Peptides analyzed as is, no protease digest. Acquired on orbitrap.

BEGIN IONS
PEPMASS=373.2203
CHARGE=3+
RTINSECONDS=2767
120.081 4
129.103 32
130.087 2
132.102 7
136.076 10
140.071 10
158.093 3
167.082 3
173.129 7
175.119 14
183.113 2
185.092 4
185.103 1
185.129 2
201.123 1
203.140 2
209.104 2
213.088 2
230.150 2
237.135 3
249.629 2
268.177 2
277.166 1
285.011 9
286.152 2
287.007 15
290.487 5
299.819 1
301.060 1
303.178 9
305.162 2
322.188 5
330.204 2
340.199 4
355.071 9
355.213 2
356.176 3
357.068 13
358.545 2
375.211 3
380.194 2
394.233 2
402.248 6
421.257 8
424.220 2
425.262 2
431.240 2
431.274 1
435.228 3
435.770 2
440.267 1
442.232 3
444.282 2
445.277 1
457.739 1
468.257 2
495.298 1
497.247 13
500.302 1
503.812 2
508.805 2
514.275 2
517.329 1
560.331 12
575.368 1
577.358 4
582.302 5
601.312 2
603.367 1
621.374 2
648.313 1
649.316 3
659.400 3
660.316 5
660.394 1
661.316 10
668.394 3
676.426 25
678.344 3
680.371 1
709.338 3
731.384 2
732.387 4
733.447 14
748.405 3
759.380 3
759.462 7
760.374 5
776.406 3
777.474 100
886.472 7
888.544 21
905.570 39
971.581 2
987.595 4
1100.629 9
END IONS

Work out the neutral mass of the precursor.
The value is 1116.639 Da, the product of (m/z − 1.00728) and 3.

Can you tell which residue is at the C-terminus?
Arginine [R].

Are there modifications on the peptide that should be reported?
Yes. To report: cyclisation to pyroglutamate on the N-terminus.

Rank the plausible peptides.
[-17.0265]-QTKTVRVFR
ID confidence: very strong
Runners-up: none

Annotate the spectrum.
175.119 y1 | 322.188 y2 | 421.257 y3 | 577.358 y4 | 676.426 y5 | 777.474 y6 | 905.570 y7 | 503.812 y8^2 | 213.088 b2 | 442.232 b4 | 158.093 y1-NH3 | 305.162 y2-NH3 | 560.331 y4-NH3 | 659.400 y5-NH3 | 330.204 y5-NH3^2 | 759.462 y6-H2O | 888.544 y7-NH3 | 444.282 y7-H2O^2 | 495.298 y8-NH3^2 | 424.220 b4-H2O | 680.371 b6-NH3 | 340.199 b6-H2O^2 | 185.092 a2 | 173.129 int TV-CO | 183.113 int TV-H2O | 201.123 int TV | 230.150 int TK | 120.081 immonium F

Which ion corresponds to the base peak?
Peak m/z 777.474 -> y6: the last 6 residues (TVRVFR), charge 1+.

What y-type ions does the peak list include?
y1, y2, y3, y4, y5, y6, y7 and y8.

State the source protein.
SWI/SNF-related matrix-associated actin-dependent regulator of chromatin subfamily A member 5 (SMARCA5, O60264), residues 598 to 606.

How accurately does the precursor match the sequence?
From the calculated m/z, 373.2207, an error of -1.2 ppm follows.